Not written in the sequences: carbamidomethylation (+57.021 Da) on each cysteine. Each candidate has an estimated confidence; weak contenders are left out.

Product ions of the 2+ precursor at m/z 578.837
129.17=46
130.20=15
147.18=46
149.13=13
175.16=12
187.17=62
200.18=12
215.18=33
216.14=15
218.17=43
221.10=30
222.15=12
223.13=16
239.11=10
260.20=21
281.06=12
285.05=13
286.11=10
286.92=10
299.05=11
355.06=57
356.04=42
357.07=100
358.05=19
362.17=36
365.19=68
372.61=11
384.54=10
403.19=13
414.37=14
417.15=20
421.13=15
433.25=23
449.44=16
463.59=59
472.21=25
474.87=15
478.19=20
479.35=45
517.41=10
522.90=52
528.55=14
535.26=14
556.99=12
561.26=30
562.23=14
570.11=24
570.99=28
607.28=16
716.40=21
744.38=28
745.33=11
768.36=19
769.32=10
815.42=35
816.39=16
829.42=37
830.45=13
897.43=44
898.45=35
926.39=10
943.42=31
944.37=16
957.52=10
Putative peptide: KDLGNLQQLK [65%]; or none of these [35%]
Fragment matches: y1 = 147.18 | y2 = 260.20 | b3 = 357.07 | b4 = 414.37 | b8 = 897.43 | y1-18 = 129.17 | precursor-18(2+) = 570.11 | b3+i = 358.05

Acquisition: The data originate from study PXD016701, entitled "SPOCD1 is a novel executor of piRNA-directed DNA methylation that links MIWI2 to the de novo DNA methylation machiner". Sample organism: Mus musculus. Sample conditions: material: foetal testis; time: embryonic day 16.5; genotype: wild type; treatment: benzonase; extract: anti-HA immunoprecipitation. The proteins were cleaved with trypsin. Spectra were recorded on Orbitrap Fusion Lumos using HCD fragmentation. Fragment masses are of low resolution, good to about 0.5 m/z.